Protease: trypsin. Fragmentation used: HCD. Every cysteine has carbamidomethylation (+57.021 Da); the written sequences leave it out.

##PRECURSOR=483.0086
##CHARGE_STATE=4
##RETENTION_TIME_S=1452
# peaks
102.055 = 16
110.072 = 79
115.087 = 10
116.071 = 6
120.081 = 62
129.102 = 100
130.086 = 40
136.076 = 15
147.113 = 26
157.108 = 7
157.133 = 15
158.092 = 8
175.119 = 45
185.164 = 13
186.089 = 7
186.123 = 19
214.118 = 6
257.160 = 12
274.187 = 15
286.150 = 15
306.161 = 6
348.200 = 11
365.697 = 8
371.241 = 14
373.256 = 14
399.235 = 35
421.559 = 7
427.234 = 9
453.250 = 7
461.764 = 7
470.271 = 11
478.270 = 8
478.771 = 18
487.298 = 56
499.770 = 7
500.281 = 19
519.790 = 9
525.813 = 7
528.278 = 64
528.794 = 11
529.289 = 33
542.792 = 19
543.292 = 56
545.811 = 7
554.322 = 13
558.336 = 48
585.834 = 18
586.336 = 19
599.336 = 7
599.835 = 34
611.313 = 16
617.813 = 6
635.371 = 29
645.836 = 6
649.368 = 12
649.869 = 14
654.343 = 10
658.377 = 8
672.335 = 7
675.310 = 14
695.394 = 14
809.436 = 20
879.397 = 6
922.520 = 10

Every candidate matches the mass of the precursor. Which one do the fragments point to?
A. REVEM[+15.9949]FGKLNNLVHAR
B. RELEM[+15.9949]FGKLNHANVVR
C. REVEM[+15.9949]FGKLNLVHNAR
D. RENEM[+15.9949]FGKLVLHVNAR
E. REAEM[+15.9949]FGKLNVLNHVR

The peptide is RELEM[+15.9949]FGKLNHANVVR (B). Match counts for b and y ions: 2 for A, 18 for B, 2 for C, 2 for D and 3 for E.

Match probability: 99%
Annotated peaks: y1 = 175.119; y2 = 274.187; y3 = 373.256; y4 = 487.298; y5 = 558.336; y6 = 695.394; y6++ = 348.200; y7 = 809.436; y8 = 922.520; y8++ = 461.764; y9++ = 525.813; y10++ = 554.322; b2 = 286.150; b3 = 399.235; b4 = 528.278; b5 = 675.310; b7 = 879.397; b10++ = 617.813; y1-H2O = 157.108; y1-NH3 = 158.092; y2-NH3 = 257.160; y4-NH3 = 470.271; y8-NH3++ = 453.250; y10-NH3++ = 545.811; b5-CH4SO = 611.313; a3 = 371.241; a4 = 500.281; int(AN) = 186.089; int(GK) = 186.123; int(NV) = 214.118; Imm-E = 102.055; Imm-H = 110.072; Imm-F = 120.081